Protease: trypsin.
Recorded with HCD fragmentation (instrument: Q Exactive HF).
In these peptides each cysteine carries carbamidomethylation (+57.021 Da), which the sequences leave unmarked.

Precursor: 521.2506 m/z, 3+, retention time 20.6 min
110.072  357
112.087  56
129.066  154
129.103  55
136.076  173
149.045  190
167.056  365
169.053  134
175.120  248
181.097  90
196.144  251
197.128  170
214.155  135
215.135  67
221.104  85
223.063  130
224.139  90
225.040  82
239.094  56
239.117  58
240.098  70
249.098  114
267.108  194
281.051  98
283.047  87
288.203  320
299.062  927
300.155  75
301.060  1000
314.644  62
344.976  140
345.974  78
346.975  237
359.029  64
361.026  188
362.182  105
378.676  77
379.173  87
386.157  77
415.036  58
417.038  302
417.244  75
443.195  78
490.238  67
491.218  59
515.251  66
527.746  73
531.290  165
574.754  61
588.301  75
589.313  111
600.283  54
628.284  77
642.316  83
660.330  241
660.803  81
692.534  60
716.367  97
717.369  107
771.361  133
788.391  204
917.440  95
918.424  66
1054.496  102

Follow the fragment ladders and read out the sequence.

Precursor (3+) at m/z 521.2506: neutral mass 1560.730 Da.

Reading from the C-terminal end, the y series starts at water plus a proton (19.018):
y1 175.120: +156.102 = R
y2 288.203: +113.083 = L/I
y3 417.244: +129.041 = E
y4 531.290: +114.046 = N
y5 660.330: +129.040 = E
y6 788.391: +128.061 = Q
y7 917.440: +129.049 = E
y8 1054.496: +137.056 = H
MH+ - last y ion: 507.24 = a gap, left open

These singly charged ions give only part of the sequence: [gap 507.24]HEQENELR. Mass does not tell L from I, so L stands for either.

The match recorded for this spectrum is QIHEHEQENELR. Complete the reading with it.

507.24 = QIHE (calculated 507.244)
The whole peptide comes to 1560.728 Da, against 1560.730 measured.

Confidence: 99%
Labelled peaks:
175.120  y1
288.203  y2
417.244  y3
531.290  y4
660.330  y5
788.391  y6
917.440  y7
1054.496  y8
527.746  y8^2+
660.803  y10^2+
642.316  y5-H2O
771.361  y6-NH3
224.139  b2-H2O
362.182  b3-NH3
490.238  b4-H2O
491.218  b4-NH3
628.284  b5-NH3
314.644  b5-NH3^2+
378.676  b6-H2O^2+
379.173  b6-NH3^2+
443.195  b7-NH3^2+
214.155  a2
515.251  prec-H2O^3+
110.072  imm(H)
112.087  imm(R-NH3)